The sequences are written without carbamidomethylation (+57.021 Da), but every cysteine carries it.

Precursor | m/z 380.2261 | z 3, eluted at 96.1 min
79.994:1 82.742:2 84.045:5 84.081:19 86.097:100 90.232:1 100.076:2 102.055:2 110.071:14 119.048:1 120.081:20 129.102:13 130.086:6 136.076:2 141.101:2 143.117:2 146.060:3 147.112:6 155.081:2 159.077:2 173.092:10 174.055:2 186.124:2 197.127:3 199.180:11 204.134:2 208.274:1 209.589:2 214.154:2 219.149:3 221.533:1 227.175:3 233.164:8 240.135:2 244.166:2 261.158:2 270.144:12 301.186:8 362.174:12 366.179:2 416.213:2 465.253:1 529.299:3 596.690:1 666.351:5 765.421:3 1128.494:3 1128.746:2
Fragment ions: 147.11 is y1 | 244.17 is y2 | 301.19 is y3 | 416.21 is y4 | 529.30 is y5 | 666.35 is y6 | 765.42 is y7 | 227.18 is b2 | 129.10 is y1-H2O | 130.09 is y1-NH3 | 199.18 is a2 | 155.08 is internal GP | 233.16 is internal LF-CO | 261.16 is internal LF | 366.18 is internal HLD | 84.08 is imm. K-NH3 | 86.10 is imm. L/I | 110.07 is imm. H | 120.08 is imm. F
Matches:
1. ILFVHLDGPK [very high]
Modified residues: none; Chemical formula: C55H87N13O13; Mass error: +1.6 ppm; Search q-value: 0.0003; From protein: Gluconokinase (IDNK, A0A674HJE3)

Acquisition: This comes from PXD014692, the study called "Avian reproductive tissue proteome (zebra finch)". Origin (species): Taeniopygia guttata. The study characterises the germline-restricted chromosome (GRC) of the zebra finch and tests whether GRC-linked gene paralogs are translated. Testes from seven males and ovaries from two females were analysed by gel-fractionated shotgun proteomics, searching for peptides specific to GRC-linked versus autosomal paralogs. Experimental condition: run type: fraction series; extract: RIPA buffer protein extract, SDS-PAGE in-gel tryptic digest. Peptides were produced with trypsin as the protease. Instrument and fragmentation method: Q Exactive, HCD.